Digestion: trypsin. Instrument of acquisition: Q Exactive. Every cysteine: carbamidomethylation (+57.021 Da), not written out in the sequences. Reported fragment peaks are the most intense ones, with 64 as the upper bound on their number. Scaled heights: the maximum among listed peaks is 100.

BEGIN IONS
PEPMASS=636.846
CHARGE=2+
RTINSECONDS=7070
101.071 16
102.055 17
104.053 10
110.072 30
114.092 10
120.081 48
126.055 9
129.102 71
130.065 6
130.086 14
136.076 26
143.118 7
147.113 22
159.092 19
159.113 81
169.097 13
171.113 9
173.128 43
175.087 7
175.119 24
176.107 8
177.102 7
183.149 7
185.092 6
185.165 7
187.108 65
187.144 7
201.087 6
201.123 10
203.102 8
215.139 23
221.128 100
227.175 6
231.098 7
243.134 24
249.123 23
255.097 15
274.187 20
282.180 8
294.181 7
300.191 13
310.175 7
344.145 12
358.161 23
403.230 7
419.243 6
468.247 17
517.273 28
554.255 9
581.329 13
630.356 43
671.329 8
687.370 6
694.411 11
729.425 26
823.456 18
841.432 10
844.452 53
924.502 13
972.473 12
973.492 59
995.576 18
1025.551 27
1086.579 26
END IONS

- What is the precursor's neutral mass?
  A neutral mass of 1271.677 Da follows from (m/z − 1.00728) × 2.

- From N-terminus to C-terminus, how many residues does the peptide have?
  The peptide has 11 residues.

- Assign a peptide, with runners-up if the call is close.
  {"SVIEDVINEVR": "99%"}

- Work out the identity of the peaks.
  imm. E = 102.055, a(2) = 159.113, b(2)-H2O = 169.097, y(1) = 175.119, b(2) = 187.108, y(2) = 274.187, b(3)-H2O = 282.180, b(3) = 300.191, internal EDV = 344.145, internal IED = 358.161, y(3) = 403.230, y(4) = 517.273, y(5) = 630.356, y(6) = 729.425, y(7) = 844.452, y(8) = 973.492, y(9) = 1086.579

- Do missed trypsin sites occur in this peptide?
  No, none.

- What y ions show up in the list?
  y1, y2, y3, y4, y5, y6, y7, y8 and y9.